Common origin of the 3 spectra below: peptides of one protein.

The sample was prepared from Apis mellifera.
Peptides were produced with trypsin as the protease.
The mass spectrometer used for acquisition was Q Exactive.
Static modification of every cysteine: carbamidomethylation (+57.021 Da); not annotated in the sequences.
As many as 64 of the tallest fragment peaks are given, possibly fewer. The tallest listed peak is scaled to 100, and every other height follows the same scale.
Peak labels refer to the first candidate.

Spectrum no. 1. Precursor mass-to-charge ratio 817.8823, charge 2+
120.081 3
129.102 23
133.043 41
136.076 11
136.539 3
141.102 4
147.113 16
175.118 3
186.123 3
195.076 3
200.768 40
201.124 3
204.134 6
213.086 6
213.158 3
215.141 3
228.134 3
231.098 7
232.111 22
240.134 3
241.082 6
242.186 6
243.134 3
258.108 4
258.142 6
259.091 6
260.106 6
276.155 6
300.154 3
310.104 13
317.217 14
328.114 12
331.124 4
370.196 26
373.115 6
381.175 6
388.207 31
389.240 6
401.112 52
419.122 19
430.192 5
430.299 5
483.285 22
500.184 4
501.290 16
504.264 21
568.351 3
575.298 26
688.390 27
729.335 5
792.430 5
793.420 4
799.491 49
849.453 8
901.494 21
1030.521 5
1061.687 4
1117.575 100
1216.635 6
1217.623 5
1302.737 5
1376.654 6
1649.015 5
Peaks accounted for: 147.113 is y1 | 276.155 is y2 | 389.240 is y3 | 504.264 is y4 | 575.298 is y5 | 688.390 is y6 | 901.494 is y8 | 1117.575 is y10 | 1216.635 is y11 | 1376.654 is y12 | 259.091 is b2 | 419.122 is b3 | 129.102 is y1-H2O | 258.142 is y2-H2O | 241.082 is b2-H2O | 401.112 is b3-H2O | 500.184 is b4-H2O | 231.098 is a2 | 213.158 is internal VL | 232.111 is internal CV-CO | 243.134 is internal IE | 260.106 is internal CV | 300.154 is internal LAD | 331.124 is internal SEN | 430.192 is internal VSEN | 133.043 is immonium C(cam)
Possible identities:
1. EECVSENVLADIEK: high, 99%

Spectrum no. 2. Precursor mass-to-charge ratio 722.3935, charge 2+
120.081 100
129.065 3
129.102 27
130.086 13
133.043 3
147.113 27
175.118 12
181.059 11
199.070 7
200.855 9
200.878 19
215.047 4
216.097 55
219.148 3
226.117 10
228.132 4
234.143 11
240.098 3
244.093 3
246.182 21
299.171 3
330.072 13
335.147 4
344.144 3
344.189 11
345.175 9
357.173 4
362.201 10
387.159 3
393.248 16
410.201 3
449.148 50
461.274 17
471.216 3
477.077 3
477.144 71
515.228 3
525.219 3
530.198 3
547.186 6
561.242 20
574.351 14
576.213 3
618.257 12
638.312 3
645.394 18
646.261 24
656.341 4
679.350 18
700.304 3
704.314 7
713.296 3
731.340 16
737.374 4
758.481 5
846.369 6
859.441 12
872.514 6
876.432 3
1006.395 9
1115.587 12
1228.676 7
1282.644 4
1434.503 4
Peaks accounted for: 147.113 is y1 | 234.143 is y2 | 362.201 is y3 | 461.274 is y4 | 574.351 is y5 | 645.394 is y6 | 758.481 is y7 | 872.514 is y8 | 1115.587 is y10 | 1228.676 is y11 | 216.097 is b2 | 129.102 is y1-H2O | 130.086 is y1-NH3 | 344.189 is y3-H2O | 345.175 is y3-NH3 | 199.070 is b2-NH3 | 299.171 is internal NLA | 357.173 is internal QID | 471.216 is internal IDQN
Possible identities:
1. SQIDQNLALVQSK: high, 99%

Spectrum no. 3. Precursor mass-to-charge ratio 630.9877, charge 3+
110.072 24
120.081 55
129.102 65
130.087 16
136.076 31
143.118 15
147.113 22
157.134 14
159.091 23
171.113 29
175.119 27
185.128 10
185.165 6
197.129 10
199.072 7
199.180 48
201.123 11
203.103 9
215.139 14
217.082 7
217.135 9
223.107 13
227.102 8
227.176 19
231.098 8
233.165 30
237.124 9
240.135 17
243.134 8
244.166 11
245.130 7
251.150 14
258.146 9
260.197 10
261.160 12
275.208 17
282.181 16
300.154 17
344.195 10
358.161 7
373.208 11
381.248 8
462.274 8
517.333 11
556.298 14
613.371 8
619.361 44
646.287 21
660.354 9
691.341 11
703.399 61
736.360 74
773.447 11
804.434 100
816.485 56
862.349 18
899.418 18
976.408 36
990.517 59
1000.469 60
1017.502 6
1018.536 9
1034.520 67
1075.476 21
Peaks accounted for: 147.113 is y1 | 275.208 is y2 | 517.333 is y4 | 703.399 is y6 | 816.485 is y7 | 258.146 is b2 | 646.287 is b5 | 976.408 is b8 | 1075.476 is b9 | 129.102 is y1-H2O | 130.087 is y1-NH3 | 240.135 is b2-H2O | 358.161 is b6-H2O^2 | 300.154 is internal LAD
Possible identities:
1. KEECVSENVLADIEKK: high, 99%
Apparently also in the isolation window: LITELNDAMLK, 2+, precursor 630.85. Ions: 227.176 is b2 | 260.197 is y2 | 462.274 is y4 | 691.341 is y6 | 804.434 is y7 | 1034.520 is y9

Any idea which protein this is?
Reticulon-like protein (102656074, A0A7M7LMQ9).

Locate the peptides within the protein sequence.
KEECVSENVLADIEKK (174-189), EECVSENVLADIEK (175-188), SQIDQNLALVQSK (410-422).

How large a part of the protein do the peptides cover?
Together they cover 29 out of 445 residues (7%).